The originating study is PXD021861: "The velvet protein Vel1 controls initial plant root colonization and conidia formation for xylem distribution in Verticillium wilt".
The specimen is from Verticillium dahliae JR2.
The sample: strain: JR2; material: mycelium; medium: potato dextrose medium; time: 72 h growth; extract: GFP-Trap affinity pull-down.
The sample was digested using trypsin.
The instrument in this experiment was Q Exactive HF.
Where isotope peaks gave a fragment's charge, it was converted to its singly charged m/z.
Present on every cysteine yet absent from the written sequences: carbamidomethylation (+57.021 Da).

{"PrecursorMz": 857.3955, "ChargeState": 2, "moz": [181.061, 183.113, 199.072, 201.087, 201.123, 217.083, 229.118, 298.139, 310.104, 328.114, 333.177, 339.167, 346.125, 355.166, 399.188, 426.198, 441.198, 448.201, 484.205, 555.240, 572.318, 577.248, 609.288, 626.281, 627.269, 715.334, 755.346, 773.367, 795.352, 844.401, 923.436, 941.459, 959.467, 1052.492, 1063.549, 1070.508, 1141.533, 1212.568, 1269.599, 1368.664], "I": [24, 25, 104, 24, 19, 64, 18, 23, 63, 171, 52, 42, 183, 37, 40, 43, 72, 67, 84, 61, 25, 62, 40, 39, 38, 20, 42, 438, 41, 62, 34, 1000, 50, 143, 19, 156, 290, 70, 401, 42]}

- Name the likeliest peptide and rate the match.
  ESEVGAAEPAPVEDGEK
P(correct): 99%
Alternatives: none

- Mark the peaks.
  333.177 y3 | 448.201 y4 | 577.248 y5 | 773.367 y7 | 844.401 y8 | 941.459 y9 | 1070.508 y10 | 1141.533 y11 | 1212.568 y12 | 1269.599 y13 | 1368.664 y14 | 217.083 b2 | 346.125 b3 | 923.436 y9-H2O | 1052.492 y10-H2O | 199.072 b2-H2O | 328.114 b3-H2O | 484.205 b5-H2O | 555.240 b6-H2O | 626.281 b7-H2O | 201.087 AE internal | 201.123 EV-CO internal | 229.118 EV internal | 298.139 AEP internal | 441.198 PVED internal | 609.288 PAPVED internal

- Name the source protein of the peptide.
  Nucleolar protein 56 (BJF96_g5776, A0AA45AKM7), residues 483 to 499 (shared; other genes: 1).